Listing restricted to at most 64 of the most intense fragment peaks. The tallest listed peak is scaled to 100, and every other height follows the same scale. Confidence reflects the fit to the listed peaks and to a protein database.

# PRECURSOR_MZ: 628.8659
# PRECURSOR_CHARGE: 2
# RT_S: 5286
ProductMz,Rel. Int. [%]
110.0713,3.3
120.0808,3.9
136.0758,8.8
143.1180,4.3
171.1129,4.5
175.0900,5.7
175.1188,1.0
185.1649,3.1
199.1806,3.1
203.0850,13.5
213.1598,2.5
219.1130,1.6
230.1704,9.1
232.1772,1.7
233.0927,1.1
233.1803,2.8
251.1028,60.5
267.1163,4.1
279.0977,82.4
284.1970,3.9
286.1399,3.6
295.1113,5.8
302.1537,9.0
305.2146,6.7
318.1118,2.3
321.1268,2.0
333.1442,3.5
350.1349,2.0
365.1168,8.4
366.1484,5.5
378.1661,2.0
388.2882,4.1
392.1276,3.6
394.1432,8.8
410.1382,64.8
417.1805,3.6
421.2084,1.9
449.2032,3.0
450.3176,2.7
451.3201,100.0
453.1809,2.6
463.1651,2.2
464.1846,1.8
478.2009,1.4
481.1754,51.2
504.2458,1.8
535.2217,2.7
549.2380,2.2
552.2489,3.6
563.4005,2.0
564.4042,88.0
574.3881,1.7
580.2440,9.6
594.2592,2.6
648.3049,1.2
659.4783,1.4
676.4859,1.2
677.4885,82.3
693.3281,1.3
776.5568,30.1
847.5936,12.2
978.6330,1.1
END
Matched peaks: {"y1": 451.3201, "y2": 564.4042, "y3": 677.4885, "y4": 776.5568, "y5": 847.5936, "y6": 978.6330, "b2": 279.0977, "b3": 410.1382, "b4": 481.1754, "b5": 580.2440, "b6": 693.3281, "y3-18": 659.4783, "b3-18": 392.1276, "b4-18": 463.1651, "a2": 251.1028, "a4": 453.1809, "a5": 552.2489, "internal-AV-28": 143.1180, "internal-AV": 171.1129, "internal-MA-28": 175.0900, "internal-VL-28": 185.1649, "internal-MA": 203.0850, "internal-VL": 213.1598, "internal-YM-28": 267.1163, "internal-AVL": 284.1970, "internal-YM": 295.1113, "internal-MAV": 302.1537, "internal-YMA": 366.1484, "imm Y": 136.0758, "cleaved tag": 305.2146}
Match: DYMAVLIK[TMTpro]
Certainty: very strong, 99%
Modified residues: a TMTpro tag on K8; Precursor error: +0.1 ppm; Share of listed intensity explained: 88%; Bond coverage: 6 of 7; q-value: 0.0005; Source protein: Contactin-associated protein 1 (Cntnap1, P97846); Position in protein: 1107-1114

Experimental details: Organism: Rattus norvegicus. Sample conditions: material: hippocampus; time: young adult (8 weeks old at start); tmt mix: ethanol gavage and water gavage rats; fraction: 2. Digestion: trypsin. The measurements were made on Q Exactive HF.